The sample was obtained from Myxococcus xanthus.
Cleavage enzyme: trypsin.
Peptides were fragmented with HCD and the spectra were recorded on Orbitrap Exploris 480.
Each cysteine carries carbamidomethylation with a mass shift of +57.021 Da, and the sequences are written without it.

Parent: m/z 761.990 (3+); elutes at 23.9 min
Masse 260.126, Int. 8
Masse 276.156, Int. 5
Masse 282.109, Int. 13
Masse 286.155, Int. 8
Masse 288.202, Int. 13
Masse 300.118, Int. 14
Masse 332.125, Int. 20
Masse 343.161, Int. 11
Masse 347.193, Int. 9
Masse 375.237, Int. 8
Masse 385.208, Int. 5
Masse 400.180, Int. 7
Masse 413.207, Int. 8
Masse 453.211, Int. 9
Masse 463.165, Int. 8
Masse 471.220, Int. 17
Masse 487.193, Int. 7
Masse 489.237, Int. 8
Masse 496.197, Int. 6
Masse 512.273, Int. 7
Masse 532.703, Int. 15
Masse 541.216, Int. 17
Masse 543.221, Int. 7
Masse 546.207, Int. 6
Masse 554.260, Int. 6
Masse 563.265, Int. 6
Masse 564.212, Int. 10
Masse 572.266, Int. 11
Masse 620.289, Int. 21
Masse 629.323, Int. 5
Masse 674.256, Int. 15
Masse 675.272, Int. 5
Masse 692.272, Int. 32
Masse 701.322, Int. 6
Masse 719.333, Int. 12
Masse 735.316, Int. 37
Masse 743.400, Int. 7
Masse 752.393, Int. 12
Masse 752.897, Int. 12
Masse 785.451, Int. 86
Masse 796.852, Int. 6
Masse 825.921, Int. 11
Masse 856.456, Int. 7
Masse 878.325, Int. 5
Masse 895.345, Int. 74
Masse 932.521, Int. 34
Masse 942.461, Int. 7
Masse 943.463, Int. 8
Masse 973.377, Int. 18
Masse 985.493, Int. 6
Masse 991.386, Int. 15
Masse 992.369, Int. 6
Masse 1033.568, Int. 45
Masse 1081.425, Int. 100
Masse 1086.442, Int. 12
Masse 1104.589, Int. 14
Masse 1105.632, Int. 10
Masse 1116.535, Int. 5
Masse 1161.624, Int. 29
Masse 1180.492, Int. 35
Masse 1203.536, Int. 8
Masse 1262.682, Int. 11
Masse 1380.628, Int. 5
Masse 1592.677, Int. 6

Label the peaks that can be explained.
y(2) at 276.156, internal PDS-H2O at 282.109, internal VW at 286.155, internal PDS at 300.118, b(3) at 332.125, y(3) at 347.193, b(4) at 463.165, internal PDSIV at 512.273, y(9)-NH3++ at 532.703, y(9)++ at 541.216, b(5)-H2O at 546.207, y(5) at 563.265, b(5) at 564.212, y(6) at 620.289, b(6)-H2O at 674.256, b(6) at 692.272, y(7) at 735.316, y(14)++ at 796.852, y(8)-NH3 at 878.325, y(8) at 895.345, b(9)-H2O at 973.377, b(9) at 991.386, y(9) at 1081.425, b(10)-H2O at 1086.442, y(10) at 1180.492, b(11) at 1203.536, y(12) at 1380.628, y(14) at 1592.677

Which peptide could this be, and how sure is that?
MAEMTQPDSIVWCDGSEAEK
Conf.: 0.99
Probably co-isolated: TGTTGATFPEALTVR, charge 2, m/z 761.40; its peaks: b(3) at 260.126, y(3) at 375.237, y(7) at 785.451, y(8) at 932.521, y(9) at 1033.568, y(11) at 1161.624